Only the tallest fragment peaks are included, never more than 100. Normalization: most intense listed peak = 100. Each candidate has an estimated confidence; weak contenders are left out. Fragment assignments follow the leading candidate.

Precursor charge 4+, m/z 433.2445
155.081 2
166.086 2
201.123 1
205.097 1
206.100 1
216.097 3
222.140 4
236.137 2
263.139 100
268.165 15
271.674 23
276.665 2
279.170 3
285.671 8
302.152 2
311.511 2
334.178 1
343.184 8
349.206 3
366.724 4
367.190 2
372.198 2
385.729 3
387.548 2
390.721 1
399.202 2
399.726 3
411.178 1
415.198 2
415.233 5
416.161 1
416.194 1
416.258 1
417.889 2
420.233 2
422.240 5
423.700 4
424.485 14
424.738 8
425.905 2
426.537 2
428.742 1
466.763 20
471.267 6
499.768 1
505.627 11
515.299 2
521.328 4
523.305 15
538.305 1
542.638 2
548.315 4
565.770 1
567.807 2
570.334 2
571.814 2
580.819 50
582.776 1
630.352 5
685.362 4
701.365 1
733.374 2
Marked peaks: y1 +W 205.10, y6++ 366.72, y8++ +AE 466.76, y8+++ 311.51, y9++ +L 523.31, y9+++ 349.21, y10++ +D 580.82, y10+++ 387.55, y11++ +V 630.35, y13+++ +RV 505.63, y14+++ +Q 548.32, b2 +SQ 216.10, b3 +R 372.20, b4 +V 471.27, b4++ 236.14, b5 +V 570.33, b5++ 285.67, b6 +D 685.36, b6++ 343.18, b7++ +L 399.73, b9++ +AE 499.77, y4-NH3 515.30, y7-H2O++ 422.24, y10-H2O++ 571.81, b5-H2O++ 276.67, b6-H2O++ 334.18, b7-H2O++ 390.72, precursor-H2O++++ 428.74, int. VT 201.12
Peptide: SQRVVDLAEVTAKKW
Certainty: firm, 99%
PTMs: none
Elemental formula: C77H128N22O23
Monoisotopic mass: 1728.9523 Da
Matched intensity: 44%
Backbone bonds with an ion: 9 of 14
From protein: Glyceraldehyde-3-phosphate dehydrogenase A, chloroplastic (GAPA, P50362)
Position in protein: 358-372

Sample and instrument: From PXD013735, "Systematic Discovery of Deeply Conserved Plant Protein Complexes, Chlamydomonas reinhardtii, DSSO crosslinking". The analysed material came from Chlamydomonas reinhardtii. Co-fractionation and crosslinking mass spectrometry to discover conserved protein complexes in Chlamydomonas reinhardtii. A native cell extract was separated by size exclusion chromatography. Each fraction was crosslinked with DSSO and digested with trypsin or chymotrypsin, and each digest was run twice. Sample conditions: run type: fraction series; strain: UTEX 90; material: whole-cell native extract; treatment: DSSO crosslinking (0.5 mM, 1 hour); extract: size exclusion chromatography fraction of native extract; fraction: SEC fraction 15. The peptides come from proteins digested with chymotrypsin. Instrument and fragmentation method: Orbitrap Fusion Lumos, CID.